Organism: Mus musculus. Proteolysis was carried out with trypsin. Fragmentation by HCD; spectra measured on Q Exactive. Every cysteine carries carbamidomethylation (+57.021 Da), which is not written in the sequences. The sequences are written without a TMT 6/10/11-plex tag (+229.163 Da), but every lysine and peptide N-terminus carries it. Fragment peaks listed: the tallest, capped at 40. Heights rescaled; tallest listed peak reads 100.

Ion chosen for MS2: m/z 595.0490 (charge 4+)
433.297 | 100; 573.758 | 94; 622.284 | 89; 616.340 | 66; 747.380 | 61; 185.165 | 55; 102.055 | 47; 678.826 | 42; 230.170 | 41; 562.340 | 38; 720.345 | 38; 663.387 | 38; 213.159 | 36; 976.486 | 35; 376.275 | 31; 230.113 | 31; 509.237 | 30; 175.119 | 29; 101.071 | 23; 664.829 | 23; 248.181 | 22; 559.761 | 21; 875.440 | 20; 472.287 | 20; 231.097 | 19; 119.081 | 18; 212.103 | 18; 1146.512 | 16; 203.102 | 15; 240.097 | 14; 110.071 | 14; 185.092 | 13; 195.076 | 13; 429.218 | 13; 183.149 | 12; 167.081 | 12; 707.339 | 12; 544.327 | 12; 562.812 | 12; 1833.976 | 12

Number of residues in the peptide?
16 amino acid residues.

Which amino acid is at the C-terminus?
Lysine [K].

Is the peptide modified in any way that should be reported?
Modifications to report: none.

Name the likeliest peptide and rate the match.
DREEEEEPLTEQTEGK
How sure: 0.99

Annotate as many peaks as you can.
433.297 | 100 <y2>; 573.758 | 94 <b7++>; 622.284 | 89 <b8++>; 616.340 | 66 <y9++>; 747.380 | 61 <n/a>; 185.165 | 55 <n/a>; 102.055 | 47 <Imm-E>; 678.826 | 42 <b9++>; 230.170 | 41 <whole tag>; 562.340 | 38 <y3>; 720.345 | 38 <b10-H2O++>; 663.387 | 38 <y4>; 213.159 | 36 <n/a>; 976.486 | 35 <n/a>; 376.275 | 31 <y1>; 230.113 | 31 <int QT>; 509.237 | 30 <b6++>; 175.119 | 29 <n/a>; 101.071 | 23 <Imm-Q>; 664.829 | 23 <n/a>; 248.181 | 22 <n/a>; 559.761 | 21 <n/a>; 875.440 | 20 <n/a>; 472.287 | 20 <n/a>; 231.097 | 19 <int TE>; 119.081 | 18 <n/a>; 212.103 | 18 <int QT-H2O>; 1146.512 | 16 <b7>; 203.102 | 15 <int TE-CO>; 240.097 | 14 <n/a>; 110.071 | 14 <n/a>; 185.092 | 13 <n/a>; 195.076 | 13 <n/a>; 429.218 | 13 <n/a>; 183.149 | 12 <n/a>; 167.081 | 12 <n/a>; 707.339 | 12 <n/a>; 544.327 | 12 <y3-H2O>; 562.812 | 12 <n/a>; 1833.976 | 12 <n/a>